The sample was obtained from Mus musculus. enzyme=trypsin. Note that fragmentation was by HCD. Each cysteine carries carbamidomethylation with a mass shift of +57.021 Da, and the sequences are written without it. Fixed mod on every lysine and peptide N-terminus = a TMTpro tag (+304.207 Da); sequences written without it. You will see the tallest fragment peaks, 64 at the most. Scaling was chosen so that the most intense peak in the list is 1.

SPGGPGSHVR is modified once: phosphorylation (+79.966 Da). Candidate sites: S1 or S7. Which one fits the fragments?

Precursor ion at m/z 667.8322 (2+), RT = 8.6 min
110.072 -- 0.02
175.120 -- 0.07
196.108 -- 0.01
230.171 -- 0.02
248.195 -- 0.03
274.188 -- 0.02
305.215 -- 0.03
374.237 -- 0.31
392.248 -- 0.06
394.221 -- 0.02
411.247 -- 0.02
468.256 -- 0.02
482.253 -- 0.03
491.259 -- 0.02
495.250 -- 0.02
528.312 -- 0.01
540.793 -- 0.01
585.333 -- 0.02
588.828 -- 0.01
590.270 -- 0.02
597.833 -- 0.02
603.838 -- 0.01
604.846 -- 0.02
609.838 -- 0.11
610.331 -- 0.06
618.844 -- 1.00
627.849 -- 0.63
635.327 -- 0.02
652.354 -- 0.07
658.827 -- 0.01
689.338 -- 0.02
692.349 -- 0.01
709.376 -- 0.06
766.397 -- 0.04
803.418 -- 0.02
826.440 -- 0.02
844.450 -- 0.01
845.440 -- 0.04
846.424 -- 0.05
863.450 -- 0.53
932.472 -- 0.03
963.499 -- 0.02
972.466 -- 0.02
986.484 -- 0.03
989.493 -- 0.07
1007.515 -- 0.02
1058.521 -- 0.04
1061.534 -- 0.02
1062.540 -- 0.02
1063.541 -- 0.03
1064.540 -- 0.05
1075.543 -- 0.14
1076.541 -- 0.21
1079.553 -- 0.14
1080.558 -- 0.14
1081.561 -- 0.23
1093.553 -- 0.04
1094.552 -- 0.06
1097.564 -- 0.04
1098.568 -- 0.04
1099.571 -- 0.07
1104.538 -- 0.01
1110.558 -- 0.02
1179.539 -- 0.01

The modification sits at S1, so the peptide is S[+79.9663]PGGPGSHVR. The evidence from y6+ at 652.354, y7+ at 709.376 and y9+ at 863.450 fits S1 and not S7.

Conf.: confident, 99%
Ion assignments: 110.07 = Imm-H, 175.12 = y1+, 274.19 = y2+, 305.22 = intact tag, 394.22 = y3-NH3+, 411.25 = y3+, 482.25 = b8-H3PO4++, 528.31 = b3-H3PO4+, 585.33 = b4-H3PO4+, 618.84 = precursor-H3PO4++, 635.33 = y6-NH3+, 652.35 = y6+, 658.83 = precursor-H2O++, 692.35 = y7-NH3+, 709.38 = y7+, 766.40 = y8+, 826.44 = b7-H3PO4+, 845.44 = y9-H2O+, 846.42 = y9-NH3+, 863.45 = y9+, 963.50 = b8-H3PO4+